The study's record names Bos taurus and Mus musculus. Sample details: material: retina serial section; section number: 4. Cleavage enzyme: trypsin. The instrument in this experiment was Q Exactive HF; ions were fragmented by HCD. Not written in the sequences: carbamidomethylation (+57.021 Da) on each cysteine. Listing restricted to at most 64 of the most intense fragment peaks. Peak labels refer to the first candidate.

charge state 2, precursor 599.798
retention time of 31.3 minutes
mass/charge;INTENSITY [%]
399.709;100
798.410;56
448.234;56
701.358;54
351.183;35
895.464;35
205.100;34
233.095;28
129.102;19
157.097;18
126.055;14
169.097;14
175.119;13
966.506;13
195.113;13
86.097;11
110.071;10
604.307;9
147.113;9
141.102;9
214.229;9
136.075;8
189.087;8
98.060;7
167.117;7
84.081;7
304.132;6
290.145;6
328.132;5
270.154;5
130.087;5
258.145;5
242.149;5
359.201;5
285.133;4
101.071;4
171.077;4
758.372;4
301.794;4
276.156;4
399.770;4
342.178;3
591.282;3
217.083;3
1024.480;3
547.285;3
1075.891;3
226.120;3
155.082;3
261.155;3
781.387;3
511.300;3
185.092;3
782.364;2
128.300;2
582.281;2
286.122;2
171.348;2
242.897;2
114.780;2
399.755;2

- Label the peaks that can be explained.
  y1: 175.119
y3: 359.201
y5: 547.285
y6: 604.307
y7: 701.358
y7²⁺: 351.183
y8: 798.410
y8²⁺: 399.709
y9: 895.464
y9²⁺: 448.234
y10: 966.506
b2: 233.095
b3: 304.132
b11: 1024.480
y3-NH3: 342.178
y8-NH3: 781.387
b3-H2O: 286.122
a2: 205.100
parent-NH3²⁺: 591.282
internal AP-CO: 141.102
internal PG: 155.082
internal PS-CO: 157.097
internal PP-CO: 167.117
internal AP: 169.097
internal ST-H2O: 171.077
internal PS: 185.092
internal ST: 189.087
internal PP: 195.113

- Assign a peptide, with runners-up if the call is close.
  TMAPPPGSTPSR (secure, 99%)

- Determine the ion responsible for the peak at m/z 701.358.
  The signal at m/z 701.358 is annotated y7: the last 7 residues (PGSTPSR), charge 1+.

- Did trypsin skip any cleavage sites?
  None were missed.

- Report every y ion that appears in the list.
  y1, y3, y5, y6, y7, y8, y9 and y10.